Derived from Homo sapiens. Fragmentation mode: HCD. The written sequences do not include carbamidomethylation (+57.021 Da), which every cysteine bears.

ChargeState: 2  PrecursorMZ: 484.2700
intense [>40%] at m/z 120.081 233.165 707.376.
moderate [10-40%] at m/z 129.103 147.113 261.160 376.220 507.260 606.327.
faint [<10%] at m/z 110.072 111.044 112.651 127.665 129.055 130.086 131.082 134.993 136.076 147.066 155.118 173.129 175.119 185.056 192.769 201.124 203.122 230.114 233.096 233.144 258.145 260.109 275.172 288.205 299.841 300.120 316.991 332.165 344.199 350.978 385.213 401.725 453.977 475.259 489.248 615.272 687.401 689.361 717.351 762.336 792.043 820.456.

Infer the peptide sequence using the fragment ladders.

For the precursor at m/z 484.2700 in charge state 2+, the neutral mass is 966.525 Da.

y series | from C-terminus | start H2O + H+ (19.018):
y1 147.113: +128.095 = K
y2 275.172: +128.059 = Q
y3 376.220: +101.048 = T
y4 507.260: +131.040 = M
y5 606.327: +99.067 = V
y6 707.376: +101.049 = T
y7 820.456: +113.080 = L/I
Between the last y ion and the whole peptide (MH+): 147.08 = F

FLTVMTQK, calculated mass 966.521 Da, is the peptide that was matched. Telling L from I takes more than these masses.

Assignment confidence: 99%
Annotated peaks: 120.08: immonium F; 129.10: y1-H2O; 130.09: y1-NH3; 147.11: y1; 173.13: int(TV-CO); 201.12: int(TV); 230.11: int(TQ); 233.10: int(MT); 233.17: a2; 258.15: y2-NH3; 261.16: b2; 275.17: y2; 332.17: int(TVM); 344.20: b3-H2O; 376.22: y3; 401.73: y7-H2O 2+; 475.26: p-H2O 2+; 489.25: y4-H2O; 507.26: y4; 606.33: y5; 689.36: y6-H2O; 707.38: y6; 820.46: y7